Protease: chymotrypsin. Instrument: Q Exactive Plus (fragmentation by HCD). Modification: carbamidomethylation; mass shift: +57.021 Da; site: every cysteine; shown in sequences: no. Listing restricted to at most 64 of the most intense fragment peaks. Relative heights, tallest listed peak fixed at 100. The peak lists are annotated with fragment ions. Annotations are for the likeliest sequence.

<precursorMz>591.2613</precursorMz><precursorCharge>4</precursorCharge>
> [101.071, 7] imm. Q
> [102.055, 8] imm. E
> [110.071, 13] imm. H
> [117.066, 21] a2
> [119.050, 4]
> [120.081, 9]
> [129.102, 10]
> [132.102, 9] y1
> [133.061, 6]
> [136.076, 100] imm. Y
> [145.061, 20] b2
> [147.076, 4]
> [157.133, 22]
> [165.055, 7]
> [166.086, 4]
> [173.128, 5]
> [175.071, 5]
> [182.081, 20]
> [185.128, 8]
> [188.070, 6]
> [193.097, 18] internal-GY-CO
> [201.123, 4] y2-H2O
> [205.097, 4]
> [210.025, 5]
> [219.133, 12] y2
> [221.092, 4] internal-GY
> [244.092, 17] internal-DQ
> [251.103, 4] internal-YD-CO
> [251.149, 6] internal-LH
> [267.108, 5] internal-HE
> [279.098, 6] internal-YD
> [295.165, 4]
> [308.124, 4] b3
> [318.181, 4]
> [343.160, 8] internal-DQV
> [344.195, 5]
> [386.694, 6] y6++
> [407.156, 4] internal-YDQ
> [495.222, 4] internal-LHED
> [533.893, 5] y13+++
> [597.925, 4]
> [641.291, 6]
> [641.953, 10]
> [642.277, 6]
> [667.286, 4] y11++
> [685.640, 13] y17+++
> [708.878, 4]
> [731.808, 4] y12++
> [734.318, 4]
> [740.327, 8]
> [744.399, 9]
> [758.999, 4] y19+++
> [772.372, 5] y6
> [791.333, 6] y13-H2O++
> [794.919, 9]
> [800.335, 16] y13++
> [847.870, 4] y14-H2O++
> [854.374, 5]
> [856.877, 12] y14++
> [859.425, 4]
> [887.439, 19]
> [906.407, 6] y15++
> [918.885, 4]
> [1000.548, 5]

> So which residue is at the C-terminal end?
Leucine or isoleucine, i.e. L/I.

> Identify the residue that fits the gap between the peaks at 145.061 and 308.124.
The gap comes to 163.063. The residue that fits is tyrosine (Y), residue mass 163.063.

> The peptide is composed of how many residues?
It contains 20 residues.

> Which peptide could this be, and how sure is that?
SGYDQVLHEDETTN[+0.9840]RMHESL - 0.95

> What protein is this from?
Guanine nucleotide-binding protein G(o) subunit alpha (GNAO1, P09471), residues 229 to 248.

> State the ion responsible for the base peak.
m/z 136.076: imm. Y, the immonium ion of tyrosine.